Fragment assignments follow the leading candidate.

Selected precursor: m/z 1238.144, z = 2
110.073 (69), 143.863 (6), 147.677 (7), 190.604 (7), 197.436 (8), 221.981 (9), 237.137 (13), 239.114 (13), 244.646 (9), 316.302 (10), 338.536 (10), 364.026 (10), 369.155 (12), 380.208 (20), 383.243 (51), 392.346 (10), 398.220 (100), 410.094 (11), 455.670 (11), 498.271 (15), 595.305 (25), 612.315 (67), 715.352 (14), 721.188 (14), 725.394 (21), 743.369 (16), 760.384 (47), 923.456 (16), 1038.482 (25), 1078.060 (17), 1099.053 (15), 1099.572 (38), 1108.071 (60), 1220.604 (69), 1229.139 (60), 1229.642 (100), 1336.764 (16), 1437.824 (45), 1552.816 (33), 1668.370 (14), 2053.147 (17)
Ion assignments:
imm H: 110.073
HV internal: 237.137
HT internal: 239.114
b3-H2O: 380.208
y3: 383.243
b3: 398.220
y4: 498.271
b5-H2O: 595.305
y5: 612.315
y6: 725.394
b6-NH3: 743.369
b6: 760.384
b7: 923.456
b8: 1038.482
y19-H2O^2: 1099.053
y19-NH3^2: 1099.572
y19^2: 1108.071
b10-H2O: 1220.604
prec-H2O^2: 1229.139
prec-NH3^2: 1229.642
y12: 1336.764
y13: 1437.824
y14: 1552.816
Interpretation: LFHTNFYDTVGTIQLINDHVK, 99%
Protein match: Kallistatin (SERPINA4, P29622)
Position in protein: 167-187
Taxon: Homo sapiens

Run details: Species of origin: Homo sapiens. enzyme=trypsin. The peptide ions were fragmented by HCD.